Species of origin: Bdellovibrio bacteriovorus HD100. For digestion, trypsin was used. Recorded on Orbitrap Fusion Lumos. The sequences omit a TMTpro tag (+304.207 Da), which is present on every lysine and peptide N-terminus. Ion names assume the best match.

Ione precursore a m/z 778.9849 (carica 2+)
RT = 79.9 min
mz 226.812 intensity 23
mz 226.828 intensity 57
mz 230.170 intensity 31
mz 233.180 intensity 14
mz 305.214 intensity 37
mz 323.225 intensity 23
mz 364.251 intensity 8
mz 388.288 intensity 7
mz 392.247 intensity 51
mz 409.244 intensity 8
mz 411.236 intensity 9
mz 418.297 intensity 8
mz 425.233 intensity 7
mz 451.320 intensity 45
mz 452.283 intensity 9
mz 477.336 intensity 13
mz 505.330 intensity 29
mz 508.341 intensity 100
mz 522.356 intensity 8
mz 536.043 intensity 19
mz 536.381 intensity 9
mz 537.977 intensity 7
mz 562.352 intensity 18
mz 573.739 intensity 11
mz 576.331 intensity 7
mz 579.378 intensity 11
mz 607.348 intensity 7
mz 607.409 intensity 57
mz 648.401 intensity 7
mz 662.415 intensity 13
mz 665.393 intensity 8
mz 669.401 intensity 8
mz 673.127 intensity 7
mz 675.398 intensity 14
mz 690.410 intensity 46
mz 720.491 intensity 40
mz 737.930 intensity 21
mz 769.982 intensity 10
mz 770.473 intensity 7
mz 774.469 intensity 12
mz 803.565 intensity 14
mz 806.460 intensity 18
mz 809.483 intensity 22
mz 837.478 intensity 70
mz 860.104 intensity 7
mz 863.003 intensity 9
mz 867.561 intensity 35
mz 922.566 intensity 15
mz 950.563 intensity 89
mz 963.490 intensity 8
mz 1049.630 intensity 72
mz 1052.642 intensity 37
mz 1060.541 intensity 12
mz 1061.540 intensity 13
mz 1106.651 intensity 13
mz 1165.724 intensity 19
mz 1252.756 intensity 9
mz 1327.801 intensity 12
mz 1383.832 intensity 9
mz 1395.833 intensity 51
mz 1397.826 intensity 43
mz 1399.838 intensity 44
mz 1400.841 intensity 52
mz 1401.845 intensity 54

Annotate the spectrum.
y2 = 508.34, b6 = 950.56, b7 = 1049.63, b5 = 837.48, y3 = 607.41, b1 = 392.25, b4 = 690.41, y1 = 451.32, y4 = 720.49, y7 = 1052.64, intact tag = 305.21, y5 = 867.56, b2 = 505.33, a5 = 809.48, y8 = 1165.72, b3 = 562.35, a6 = 922.57, a2 = 477.34, b8 = 1106.65, a4 = 662.42, prec-H2O^2 = 769.98, a1 = 364.25, prec-NH3^2 = 770.47

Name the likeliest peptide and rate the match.
SIGQFLVGK, probability 99%

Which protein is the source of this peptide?
Uncharacterized protein (Bd1956, Q6MLQ1), residues 6 to 14.

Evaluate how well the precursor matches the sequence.
The computed m/z is 778.9864; the error is therefore -2.0 ppm.

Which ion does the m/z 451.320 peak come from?
The ion observed at m/z 451.320 is y1. It represents the last residue (K), charge 1+.